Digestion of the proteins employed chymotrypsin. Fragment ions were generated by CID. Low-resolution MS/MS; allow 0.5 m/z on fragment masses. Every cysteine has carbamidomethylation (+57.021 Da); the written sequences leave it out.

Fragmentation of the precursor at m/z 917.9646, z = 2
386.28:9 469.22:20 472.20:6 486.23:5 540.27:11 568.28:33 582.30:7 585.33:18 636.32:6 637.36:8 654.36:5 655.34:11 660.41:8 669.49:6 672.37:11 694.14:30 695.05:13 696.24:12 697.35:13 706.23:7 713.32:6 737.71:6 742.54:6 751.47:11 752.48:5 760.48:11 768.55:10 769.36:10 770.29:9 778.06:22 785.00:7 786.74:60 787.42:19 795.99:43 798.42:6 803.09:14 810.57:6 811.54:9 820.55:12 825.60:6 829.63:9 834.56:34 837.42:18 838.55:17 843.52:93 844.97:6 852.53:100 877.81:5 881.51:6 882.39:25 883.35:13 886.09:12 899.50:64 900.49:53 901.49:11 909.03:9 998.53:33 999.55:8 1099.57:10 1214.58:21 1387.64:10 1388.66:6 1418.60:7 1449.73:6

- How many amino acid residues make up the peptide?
  The peptide has 17 residues.

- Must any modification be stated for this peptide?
  Yes. Modification list: oxidation on M13.

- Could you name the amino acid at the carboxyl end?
  L/I = leucine or isoleucine.

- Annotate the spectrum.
  b3	386.28
b5	582.30
b12 2+	636.32
a6	669.49
b6	697.35
b14 2+	760.48
b15 2+	795.99
b7	798.42
y8	837.42
b16 2+	852.53
b8-H2O	881.51
b8-NH3	882.39
b8-NH3 iso1	883.35
b8	899.50
parent-H2O 2+	909.03
b9	998.53
b9 iso1	999.55
b10	1099.57
b11	1214.58
b13	1418.60
y14	1449.73

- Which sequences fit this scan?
  TQRPVDTTVTDGM(ox)TAIL (high)

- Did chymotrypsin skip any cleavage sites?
  Zero missed sites.

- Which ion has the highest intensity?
  Peak at m/z 852.53, assigned b16 2+: the first 16 residues (TQRPVDTTVTDGMTAI), charge 2+.

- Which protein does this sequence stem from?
  Protein sidekick-1 (SDK1, Q7Z5N4), residues 483 to 499.